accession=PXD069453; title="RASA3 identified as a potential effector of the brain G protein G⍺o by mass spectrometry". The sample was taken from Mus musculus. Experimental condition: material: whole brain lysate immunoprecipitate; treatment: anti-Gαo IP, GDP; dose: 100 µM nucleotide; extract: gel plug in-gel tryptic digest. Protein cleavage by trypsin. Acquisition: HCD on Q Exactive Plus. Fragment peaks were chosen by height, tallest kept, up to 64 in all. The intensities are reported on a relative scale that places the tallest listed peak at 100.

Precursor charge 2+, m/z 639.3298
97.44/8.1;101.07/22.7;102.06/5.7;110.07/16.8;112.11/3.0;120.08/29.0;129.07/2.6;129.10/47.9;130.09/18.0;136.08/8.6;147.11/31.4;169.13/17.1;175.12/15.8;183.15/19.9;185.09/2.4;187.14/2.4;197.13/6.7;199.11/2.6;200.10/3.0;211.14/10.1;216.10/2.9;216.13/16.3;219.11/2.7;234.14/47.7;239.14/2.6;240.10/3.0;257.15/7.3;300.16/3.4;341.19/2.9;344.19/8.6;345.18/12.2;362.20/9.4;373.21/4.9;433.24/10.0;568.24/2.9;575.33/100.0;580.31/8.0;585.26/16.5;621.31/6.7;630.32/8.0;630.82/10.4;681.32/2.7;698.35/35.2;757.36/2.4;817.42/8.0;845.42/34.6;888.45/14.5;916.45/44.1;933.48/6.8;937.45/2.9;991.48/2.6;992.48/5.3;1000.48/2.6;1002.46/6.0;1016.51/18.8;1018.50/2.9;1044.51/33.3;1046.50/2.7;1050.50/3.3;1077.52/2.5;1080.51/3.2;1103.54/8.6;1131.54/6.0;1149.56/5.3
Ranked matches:
1) (+26)-ASRDEIFAQSK (probable)
Mods: an acetaldehyde adduct on the N-terminus
Monoisotopic mass: 1276.6412 Da
Matched intensity: 65%
Bonds covered: 8 of 10
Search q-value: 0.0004
From protein: Myosin-10 (Myh10, Q61879)
Position in protein: 1666-1676
Species: Mus musculus
Order not shown by the fragments: A1-S2, D4-E5
Annotation: 129.10 y1-H2O | 234.14 y2 | 916.45 b8 | 698.35 b6 | 845.42 b7 | 1044.51 b9 | 147.11 y1 | 120.08 Imm-F | 101.07 Imm-Q | 1016.51 a9 | 130.09 y1-NH3 | 585.26 b5 | 216.13 y2-H2O | 888.45 a8 | 345.18 y3-NH3 | 630.82 precursor-H2O 2+ 13C | 433.24 y4 | 362.20 y3 | 344.19 y3-H2O | 1103.54 a10 | 630.32 precursor-H2O 2+ | 817.42 a7 | 580.31 y5 | 1131.54 b10 | 102.06 Imm-E | 200.10 AQ internal | 937.45 y8 | 568.24 b5-NH3 | 216.10 QS internal | 341.19 b3 | 681.32 b6-NH3 | 219.11 FA internal | 185.09 b2